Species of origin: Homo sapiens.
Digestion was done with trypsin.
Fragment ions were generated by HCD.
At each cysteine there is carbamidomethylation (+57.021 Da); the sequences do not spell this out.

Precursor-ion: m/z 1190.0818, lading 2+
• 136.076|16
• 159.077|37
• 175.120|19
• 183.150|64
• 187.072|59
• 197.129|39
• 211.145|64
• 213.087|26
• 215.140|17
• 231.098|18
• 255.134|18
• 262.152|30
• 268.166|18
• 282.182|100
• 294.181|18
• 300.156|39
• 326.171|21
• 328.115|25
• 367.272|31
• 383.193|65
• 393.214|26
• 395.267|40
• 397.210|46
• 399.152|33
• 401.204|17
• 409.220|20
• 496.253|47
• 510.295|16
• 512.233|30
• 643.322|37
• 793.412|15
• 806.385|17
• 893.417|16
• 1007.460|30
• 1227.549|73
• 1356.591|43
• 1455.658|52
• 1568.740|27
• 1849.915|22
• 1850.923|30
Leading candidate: DALTEPLAIVEGYNSYFSFSR (99%)
Mods: none | Elemental formula: C109H159N25O35 | Bonds covered: 16 of 20 | From protein: DNA-(apurinic or apyrimidinic site) endonuclease 2 (APEX2, Q9UBZ4) | Species: Homo sapiens | Order not fixed by the main ion series: D1-A2, P6-A8, G12-Y13
What each peak is:
• 136.076|16 "imm Y"
• 159.077|37 "a2"
• 175.120|19 "y1"
• 183.150|64 "int(PL-CO)"
• 187.072|59 "b2"
• 197.129|39 "int(LT-H2O)"
• 211.145|64 "int(PL)"
• 213.087|26 "int(TE-H2O)"
• 215.140|17 "int(LT)"
• 231.098|18 "int(TE)"
• 255.134|18 "unassigned"
• 262.152|30 "y2"
• 268.166|18 "unassigned"
• 282.182|100 "int(PLA)"
• 294.181|18 "unassigned"
• 300.156|39 "b3"
• 326.171|21 "unassigned"
• 328.115|25 "unassigned"
• 367.272|31 "unassigned"
• 383.193|65 "b4-H2O"
• 393.214|26 "unassigned"
• 395.267|40 "int(PLAI)"
• 397.210|46 "unassigned"
• 399.152|33 "unassigned"
• 401.204|17 "b4"
• 409.220|20 "y3"
• 496.253|47 "y4"
• 510.295|16 "unassigned"
• 512.233|30 "b5-H2O"
• 643.322|37 "y5"
• 793.412|15 "b8-H2O"
• 806.385|17 "y6"
• 893.417|16 "y7"
• 1007.460|30 "y8"
• 1227.549|73 "y10"
• 1356.591|43 "y11"
• 1455.658|52 "y12"
• 1568.740|27 "y13"
• 1849.915|22 "y16"
• 1850.923|30 "y16+i"